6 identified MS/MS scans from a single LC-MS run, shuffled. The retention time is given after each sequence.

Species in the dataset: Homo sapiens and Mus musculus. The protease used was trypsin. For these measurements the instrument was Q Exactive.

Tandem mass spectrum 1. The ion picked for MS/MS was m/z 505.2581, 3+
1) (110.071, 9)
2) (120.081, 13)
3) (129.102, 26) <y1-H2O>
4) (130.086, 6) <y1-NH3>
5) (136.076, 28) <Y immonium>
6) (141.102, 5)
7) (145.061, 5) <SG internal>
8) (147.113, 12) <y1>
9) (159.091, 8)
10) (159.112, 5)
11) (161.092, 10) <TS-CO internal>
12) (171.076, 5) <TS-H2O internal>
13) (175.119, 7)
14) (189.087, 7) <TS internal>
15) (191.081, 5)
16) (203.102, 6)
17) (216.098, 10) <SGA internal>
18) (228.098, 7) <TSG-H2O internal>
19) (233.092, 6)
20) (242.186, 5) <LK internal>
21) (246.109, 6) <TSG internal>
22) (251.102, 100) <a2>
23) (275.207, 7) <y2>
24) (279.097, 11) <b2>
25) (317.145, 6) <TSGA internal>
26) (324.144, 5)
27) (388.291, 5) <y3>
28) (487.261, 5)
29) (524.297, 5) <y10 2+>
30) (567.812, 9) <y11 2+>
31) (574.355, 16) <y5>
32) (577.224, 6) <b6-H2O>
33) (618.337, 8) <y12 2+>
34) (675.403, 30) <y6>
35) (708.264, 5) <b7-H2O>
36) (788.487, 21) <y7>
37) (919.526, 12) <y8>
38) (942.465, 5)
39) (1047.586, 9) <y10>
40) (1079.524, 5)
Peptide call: DYTSGAMLTGELKK
How sure: confident
Close rivals: none
RT (min): 83.1

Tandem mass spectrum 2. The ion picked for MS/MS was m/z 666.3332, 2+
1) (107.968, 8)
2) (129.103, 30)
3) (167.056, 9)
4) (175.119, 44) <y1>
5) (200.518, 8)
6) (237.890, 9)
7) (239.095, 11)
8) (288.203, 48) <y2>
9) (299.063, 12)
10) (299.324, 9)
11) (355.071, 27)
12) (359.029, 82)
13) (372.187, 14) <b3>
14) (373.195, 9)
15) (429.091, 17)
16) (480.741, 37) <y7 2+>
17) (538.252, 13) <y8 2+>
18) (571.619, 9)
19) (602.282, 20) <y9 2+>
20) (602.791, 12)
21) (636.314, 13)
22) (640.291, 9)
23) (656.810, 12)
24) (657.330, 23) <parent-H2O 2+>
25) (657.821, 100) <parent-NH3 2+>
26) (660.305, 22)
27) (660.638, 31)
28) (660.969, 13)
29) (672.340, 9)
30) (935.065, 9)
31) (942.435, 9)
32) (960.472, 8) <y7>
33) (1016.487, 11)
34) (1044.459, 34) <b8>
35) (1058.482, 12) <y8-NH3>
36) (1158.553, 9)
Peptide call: KQDEEERELR
How sure: confident
Close rivals: none
RT (min): 24.7

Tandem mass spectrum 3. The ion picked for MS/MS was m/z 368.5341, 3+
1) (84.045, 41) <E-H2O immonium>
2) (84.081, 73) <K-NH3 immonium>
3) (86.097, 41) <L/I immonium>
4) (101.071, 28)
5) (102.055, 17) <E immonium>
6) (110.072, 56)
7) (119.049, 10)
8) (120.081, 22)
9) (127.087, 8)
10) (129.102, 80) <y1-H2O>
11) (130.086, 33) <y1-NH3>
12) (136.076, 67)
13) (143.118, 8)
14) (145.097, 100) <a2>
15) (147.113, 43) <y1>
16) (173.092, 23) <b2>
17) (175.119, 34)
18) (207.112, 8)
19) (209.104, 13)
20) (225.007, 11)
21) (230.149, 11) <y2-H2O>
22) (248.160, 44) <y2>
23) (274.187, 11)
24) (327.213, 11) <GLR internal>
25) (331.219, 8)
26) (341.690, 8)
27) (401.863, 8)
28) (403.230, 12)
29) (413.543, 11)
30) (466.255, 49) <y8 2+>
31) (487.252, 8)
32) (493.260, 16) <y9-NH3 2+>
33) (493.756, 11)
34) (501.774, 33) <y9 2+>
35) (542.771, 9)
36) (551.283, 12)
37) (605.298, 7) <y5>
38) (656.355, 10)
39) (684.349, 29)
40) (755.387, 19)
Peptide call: TAGLRPMETK
How sure: confident
Close rivals: none
RT (min): 33.7

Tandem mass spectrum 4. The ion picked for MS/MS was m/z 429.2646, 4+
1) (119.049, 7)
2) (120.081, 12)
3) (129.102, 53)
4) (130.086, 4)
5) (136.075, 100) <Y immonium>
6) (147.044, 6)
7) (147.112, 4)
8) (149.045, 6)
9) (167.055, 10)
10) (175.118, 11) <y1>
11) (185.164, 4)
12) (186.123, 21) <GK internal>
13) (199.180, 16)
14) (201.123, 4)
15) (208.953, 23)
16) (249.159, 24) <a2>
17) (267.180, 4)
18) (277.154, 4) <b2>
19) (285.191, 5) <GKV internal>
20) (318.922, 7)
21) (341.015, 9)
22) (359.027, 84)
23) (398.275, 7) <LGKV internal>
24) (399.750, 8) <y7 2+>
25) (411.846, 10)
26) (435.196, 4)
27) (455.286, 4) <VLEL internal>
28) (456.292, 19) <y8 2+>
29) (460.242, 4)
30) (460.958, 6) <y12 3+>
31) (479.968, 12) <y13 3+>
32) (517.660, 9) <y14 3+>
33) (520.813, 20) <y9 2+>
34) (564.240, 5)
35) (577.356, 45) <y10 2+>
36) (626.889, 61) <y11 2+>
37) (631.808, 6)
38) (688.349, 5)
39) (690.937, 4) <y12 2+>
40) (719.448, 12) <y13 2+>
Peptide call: YLGKVLELVLRSPAR
How sure: confident
Close rivals: none
RT (min): 120.3

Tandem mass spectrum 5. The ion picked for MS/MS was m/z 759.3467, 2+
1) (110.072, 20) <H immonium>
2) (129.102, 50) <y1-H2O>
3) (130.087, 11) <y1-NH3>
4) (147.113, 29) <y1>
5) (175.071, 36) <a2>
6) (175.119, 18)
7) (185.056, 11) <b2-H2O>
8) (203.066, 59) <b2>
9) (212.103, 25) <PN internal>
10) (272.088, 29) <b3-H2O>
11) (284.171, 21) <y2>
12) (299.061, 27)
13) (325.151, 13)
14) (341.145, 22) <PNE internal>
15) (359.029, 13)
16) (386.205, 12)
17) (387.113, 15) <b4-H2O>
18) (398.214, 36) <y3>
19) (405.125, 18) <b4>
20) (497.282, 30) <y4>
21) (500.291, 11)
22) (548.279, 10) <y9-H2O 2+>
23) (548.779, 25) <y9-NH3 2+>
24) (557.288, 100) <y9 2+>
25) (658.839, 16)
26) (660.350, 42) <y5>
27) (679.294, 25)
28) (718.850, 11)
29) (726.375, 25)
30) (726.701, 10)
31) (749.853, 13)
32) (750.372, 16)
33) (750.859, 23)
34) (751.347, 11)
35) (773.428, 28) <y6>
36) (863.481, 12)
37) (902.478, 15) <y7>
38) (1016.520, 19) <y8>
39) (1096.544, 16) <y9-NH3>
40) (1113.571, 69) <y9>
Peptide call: DSSDPNELYVNHK
How sure: confident
Close rivals: none
RT (min): 51.7

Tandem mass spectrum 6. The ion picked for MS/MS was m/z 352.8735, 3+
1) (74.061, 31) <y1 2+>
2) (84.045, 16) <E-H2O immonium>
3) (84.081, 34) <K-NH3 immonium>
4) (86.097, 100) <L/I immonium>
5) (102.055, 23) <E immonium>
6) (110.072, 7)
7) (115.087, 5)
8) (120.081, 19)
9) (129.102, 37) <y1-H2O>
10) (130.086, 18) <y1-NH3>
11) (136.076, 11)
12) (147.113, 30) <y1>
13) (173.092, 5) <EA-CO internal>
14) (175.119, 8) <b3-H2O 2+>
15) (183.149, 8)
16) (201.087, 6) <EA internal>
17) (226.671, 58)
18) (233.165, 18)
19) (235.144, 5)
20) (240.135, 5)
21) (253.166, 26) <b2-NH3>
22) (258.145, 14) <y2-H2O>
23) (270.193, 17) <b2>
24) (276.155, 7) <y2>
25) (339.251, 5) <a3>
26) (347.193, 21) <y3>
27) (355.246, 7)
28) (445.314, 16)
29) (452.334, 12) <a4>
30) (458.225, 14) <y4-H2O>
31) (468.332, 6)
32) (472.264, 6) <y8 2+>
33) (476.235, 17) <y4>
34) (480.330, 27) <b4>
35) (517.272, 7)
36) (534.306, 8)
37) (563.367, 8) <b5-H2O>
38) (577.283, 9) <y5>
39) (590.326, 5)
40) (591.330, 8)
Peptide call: IRPLTEAEK
How sure: confident
Close rivals: none
RT (min): 35.0